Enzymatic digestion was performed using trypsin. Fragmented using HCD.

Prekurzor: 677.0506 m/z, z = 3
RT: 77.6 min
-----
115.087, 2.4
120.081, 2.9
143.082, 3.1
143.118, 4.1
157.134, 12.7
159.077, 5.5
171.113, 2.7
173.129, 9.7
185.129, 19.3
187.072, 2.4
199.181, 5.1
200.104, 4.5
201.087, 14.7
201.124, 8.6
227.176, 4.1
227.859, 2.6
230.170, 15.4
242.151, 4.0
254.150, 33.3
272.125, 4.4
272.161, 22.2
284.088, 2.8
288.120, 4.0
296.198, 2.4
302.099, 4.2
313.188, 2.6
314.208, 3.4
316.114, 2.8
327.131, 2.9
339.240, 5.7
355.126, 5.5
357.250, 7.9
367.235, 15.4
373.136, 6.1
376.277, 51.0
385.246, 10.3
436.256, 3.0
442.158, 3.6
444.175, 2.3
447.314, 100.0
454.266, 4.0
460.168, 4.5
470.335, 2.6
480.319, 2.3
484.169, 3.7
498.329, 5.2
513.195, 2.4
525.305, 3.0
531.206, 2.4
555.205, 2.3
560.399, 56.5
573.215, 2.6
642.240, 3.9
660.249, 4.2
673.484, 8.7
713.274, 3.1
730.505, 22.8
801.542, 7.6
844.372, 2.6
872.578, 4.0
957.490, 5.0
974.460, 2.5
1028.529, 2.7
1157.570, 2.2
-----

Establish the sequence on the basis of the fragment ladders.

The 3+ precursor at m/z 677.0506 corresponds to a neutral mass of 2028.130 Da.

Here is the y series, read from the C-terminus and starting from water plus a proton (19.018):
y1 376.277: +357.259 = K(+229.16)
y2 447.314: +71.037 = A
y3 560.399: +113.085 = L/I
y4 673.484: +113.085 = L/I
y5 730.505: +57.021 = G
y6 801.542: +71.037 = A
y7 872.578: +71.036 = A
Gap between the last y ion and the whole peptide (MH+): 1156.56 = a gap, not read here

For the b series, read from the N-terminus and start from a proton (1.007):
b2 185.129: +184.122 = a gap that could be A + L/I
b3 272.161: +87.032 = S
b4 385.246: +113.085 = L/I
b5 498.329: +113.083 = L/I
b ion 957.490: +459.161 = a gap, not read here
b ion 1028.529: +71.039 = A
b ion 1157.570: +129.041 = E

What the steps support is <184.122>SLL<459.161>AEAAGLLAK(tmt); they leave the rest open. Any L could be I.

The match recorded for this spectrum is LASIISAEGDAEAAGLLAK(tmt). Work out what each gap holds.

Gap 184.122 -> LA (184.121)
Gap 459.161 -> SAEGD (459.160)
The peptide's calculated mass is 2028.131 Da.

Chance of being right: 99%
Peak assignments: 447.314 [y2] | 560.399 [y3] | 376.277 [y1] | 254.150 [b3-H2O] | 730.505 [y5] | 272.161 [b3] | 185.129 [b2] | 230.170 [whole tag] | 367.235 [b4-H2O] | 201.087 [internal AE] | 157.134 [a2] | 385.246 [b4] | 173.129 [internal SI-CO] | 673.484 [y4] | 201.124 [internal SI] | 357.250 [a4] | 801.542 [y6] | 373.136 [internal AEGD] | 159.077 [internal AS] | 498.329 [b5] | 199.181 [internal II-CO] | 957.490 [b10] | 200.104 [internal AAG] | 272.125 [internal AEA] | 302.099 [internal EGD] | 143.118 [internal GL-CO] | 227.176 [internal II] | 242.151 [internal AGL] | 872.578 [y7] | 288.120 [internal SAE] | 314.208 [internal SII] | 143.082 [internal AA] | 316.114 [internal DAE] | 284.088 [internal EGD-H2O] | 171.113 [internal GL] | 1028.529 [b11] | 313.188 [internal AAGL] | 470.335 [a5] | 187.072 [internal EG] | 115.087 [internal AA-CO] | 296.198 [internal SII-H2O] | 480.319 [b5-H2O] | 1157.570 [b12]